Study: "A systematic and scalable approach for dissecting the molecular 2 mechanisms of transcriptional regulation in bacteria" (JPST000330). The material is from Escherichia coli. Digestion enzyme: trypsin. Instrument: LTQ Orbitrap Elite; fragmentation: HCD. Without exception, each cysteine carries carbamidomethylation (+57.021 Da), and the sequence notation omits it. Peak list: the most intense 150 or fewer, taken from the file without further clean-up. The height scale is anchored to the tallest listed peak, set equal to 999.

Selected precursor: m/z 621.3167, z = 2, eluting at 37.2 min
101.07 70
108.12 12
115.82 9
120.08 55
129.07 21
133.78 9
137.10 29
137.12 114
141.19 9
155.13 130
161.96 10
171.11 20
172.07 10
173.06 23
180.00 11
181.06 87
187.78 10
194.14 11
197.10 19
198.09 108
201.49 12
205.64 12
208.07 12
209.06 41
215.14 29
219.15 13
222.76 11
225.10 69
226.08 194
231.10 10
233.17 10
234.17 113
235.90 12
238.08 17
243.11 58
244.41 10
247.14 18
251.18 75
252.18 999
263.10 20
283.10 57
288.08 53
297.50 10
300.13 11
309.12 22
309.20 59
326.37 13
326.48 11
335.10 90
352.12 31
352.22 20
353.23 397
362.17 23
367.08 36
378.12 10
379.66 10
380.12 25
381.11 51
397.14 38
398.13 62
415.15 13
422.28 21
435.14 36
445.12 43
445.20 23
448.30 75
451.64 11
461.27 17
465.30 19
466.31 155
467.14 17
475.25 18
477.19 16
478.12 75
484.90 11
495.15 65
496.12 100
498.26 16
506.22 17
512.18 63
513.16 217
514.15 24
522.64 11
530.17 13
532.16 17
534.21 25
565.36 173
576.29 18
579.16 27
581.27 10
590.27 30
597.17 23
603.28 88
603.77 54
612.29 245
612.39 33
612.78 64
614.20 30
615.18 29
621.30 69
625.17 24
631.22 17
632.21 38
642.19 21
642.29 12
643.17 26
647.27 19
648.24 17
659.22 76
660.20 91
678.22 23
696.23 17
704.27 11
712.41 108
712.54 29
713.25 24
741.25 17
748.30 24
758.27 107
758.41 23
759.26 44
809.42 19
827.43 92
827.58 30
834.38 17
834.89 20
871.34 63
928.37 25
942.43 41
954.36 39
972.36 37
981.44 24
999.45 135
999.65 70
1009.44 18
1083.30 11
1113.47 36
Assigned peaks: 101.07 is a1, 120.08 is imm(F), 137.12 is y1-H2O, 155.13 is y1, 172.07 is internal NG, 173.06 is internal GD, 215.14 is internal LT, 219.15 is internal FV-CO, 225.10 is b2-H2O, 226.08 is b2-NH3, 234.17 is y2-H2O, 243.11 is b2, 247.14 is internal FV, 252.18 is y2, 263.10 is internal DF, 283.10 is b3-NH3, 288.08 is internal GDD, 300.13 is b3, 353.23 is y3, 362.17 is internal DFV, 398.13 is b4-NH3, 415.15 is b4, 448.30 is y4-H2O, 466.31 is y4, 512.18 is b5-H2O, 513.16 is b5-NH3
Possible identities:
1) QNGDDFVLTPK[Label:13C(6)15N(2)]	99%
Mods: a heavy SILAC label on K11 | Chemical formula: C48[13C]6H84N12[15N]2O19 | Theoretical neutral mass: 1240.6179 Da | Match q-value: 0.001 | Protein: Outer-membrane lipoprotein carrier protein (lolA, P61318) | Position in protein: 129-139 | Precursor neutral mass: 1240.619 Da